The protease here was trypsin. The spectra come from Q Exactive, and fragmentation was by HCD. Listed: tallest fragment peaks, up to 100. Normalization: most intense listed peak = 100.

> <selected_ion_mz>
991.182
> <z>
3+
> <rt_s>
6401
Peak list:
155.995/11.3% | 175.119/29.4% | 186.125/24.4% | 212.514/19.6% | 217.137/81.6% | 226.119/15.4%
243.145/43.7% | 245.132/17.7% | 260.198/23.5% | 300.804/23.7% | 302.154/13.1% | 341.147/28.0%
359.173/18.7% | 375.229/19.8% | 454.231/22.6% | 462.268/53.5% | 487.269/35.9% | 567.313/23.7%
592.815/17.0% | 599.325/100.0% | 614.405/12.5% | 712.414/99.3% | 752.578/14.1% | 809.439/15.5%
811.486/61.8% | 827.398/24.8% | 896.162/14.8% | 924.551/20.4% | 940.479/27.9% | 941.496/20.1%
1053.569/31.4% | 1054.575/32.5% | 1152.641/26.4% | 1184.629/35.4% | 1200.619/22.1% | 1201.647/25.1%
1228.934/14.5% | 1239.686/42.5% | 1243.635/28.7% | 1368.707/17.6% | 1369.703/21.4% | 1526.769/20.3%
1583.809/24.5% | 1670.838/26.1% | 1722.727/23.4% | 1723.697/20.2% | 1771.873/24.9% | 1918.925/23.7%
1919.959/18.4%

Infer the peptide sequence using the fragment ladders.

With m/z 991.182 and charge 3+, the precursor has a neutral mass of 2970.524 Da.

In the y series, reading runs from the C-terminus and begins at water plus a proton (19.018):
y1 175.119: +156.101 = R
y3 375.229: +200.110 = perhaps L/I + S, or T + V (order unknown)
y4 462.268: +87.039 = S
y5 599.325: +137.057 = H
y6 712.414: +113.089 = L/I
y7 811.486: +99.072 = V
y8 924.551: +113.065 = L/I
y10 1152.641: +228.090 = perhaps M + P, or N + N (order unknown)
y11 1239.686: +87.045 = S
y(n) 1583.809: +344.123 = an unresolved gap
y(n) 1670.838: +87.029 = S
y(n) 1771.873: +101.035 = T
y(n) 1918.925: +147.052 = F
Remainder from the last y ion to MH+: 1052.61 = an unresolved gap

b-ion ladder, read starting at the N-terminus, from a single proton (1.007):
b2 245.132: +244.125 = perhaps F + P, or L/I + M (order unknown)
b3 302.154: +57.022 = G
b4 359.173: +57.019 = G
b5 487.269: +128.096 = K
b(n) 827.398: +340.129 = an unresolved gap
b(n) 940.479: +113.081 = L/I
b(n) 1053.569: +113.090 = L/I

That gives [244.125]GGK[340.129]LLFTS[344.123]S[228.090]LVLHS[200.110]R; these steps do not settle the rest. L stands for leucine or isoleucine, which have the same mass.

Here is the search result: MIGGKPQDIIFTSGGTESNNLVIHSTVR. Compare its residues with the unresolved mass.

Gap 244.125 -> MI (244.125)
Gap 340.129 -> PQD (340.138)
Gap 344.123 -> GGTE (344.133)
Gap 228.090 -> NN (228.086)
Gap 200.110 -> TV (200.116)
Its calculated mass is 2970.523 Da, and the precursor gives 2970.524.

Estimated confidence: 99%
Fragment annotation: 175.119 = y1; 375.229 = y3; 462.268 = y4; 599.325 = y5; 712.414 = y6; 811.486 = y7; 924.551 = y8; 1152.641 = y10; 1239.686 = y11; 1368.707 = y12; 1526.769 = y14; 1583.809 = y15; 1670.838 = y16; 1771.873 = y17; 1918.925 = y18; 245.132 = b2; 302.154 = b3; 359.173 = b4; 487.269 = b5; 827.398 = b8; 940.479 = b9; 1053.569 = b10; 217.137 = a2; 186.125 = int. GK; 226.119 = int. PQ; 243.145 = int. GGK; 341.147 = int. PQD; 454.231 = int. PQDI; 567.313 = int. PQDII; 1054.575 = b10 isotope; 1369.703 = y12 isotope